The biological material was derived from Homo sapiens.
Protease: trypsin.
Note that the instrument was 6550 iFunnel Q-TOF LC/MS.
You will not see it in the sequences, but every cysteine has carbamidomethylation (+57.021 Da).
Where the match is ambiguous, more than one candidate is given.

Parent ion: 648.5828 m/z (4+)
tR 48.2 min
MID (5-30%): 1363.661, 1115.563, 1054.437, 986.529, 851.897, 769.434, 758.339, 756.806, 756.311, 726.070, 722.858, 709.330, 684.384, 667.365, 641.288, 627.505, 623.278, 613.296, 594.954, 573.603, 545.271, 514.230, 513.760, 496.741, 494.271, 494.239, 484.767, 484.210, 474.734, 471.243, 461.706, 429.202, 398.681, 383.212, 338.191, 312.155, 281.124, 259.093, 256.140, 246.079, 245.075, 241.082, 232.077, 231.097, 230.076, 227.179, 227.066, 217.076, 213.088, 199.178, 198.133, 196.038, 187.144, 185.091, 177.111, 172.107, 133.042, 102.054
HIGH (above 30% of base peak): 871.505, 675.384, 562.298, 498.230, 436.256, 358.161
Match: EEPWVDPNSPVLLEDPVLCALAK
Chance of being right: 90%
Calculated mass: 2590.2989 Da; Precursor mass error: +1.2 ppm; Matched intensity: 56%; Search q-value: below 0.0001; Measured neutral mass: 2590.302 Da; Order not fixed by the main ion series: P3-V5, P7-S9, P10-L12, P16-V17, C19-K23
Assignments:
| m/z | ion |
|---|---|
| 102.054 | a1 |
| 133.042 | C(cam) immonium |
| 231.097 | a2 |
| 241.082 | b2-H2O |
| 259.093 | b2 |
| 312.155 | internal-VDP |
| 338.191 | y6++ |
| 358.161 | internal-LED |
| 436.256 | y8++ |
| 471.243 | internal-LLED |
| 484.767 | y9-H2O++ |
| 498.230 | internal-PWVD |
| 545.271 | y5-NH3 |
| 562.298 | y5 |
| 613.296 | a5 |
| 623.278 | b5-H2O |
| 641.288 | b5 |
| 667.365 | internal-PVLLED |
| 675.384 | y6 |
| 709.330 | internal-PWVDPN |
| 756.311 | b6 |
| 769.434 | y14++ |
| 871.505 | y8 |
| 986.529 | y9 |
| 1054.437 | b9 |
| 1115.563 | y10 |
| 1363.661 | b12 |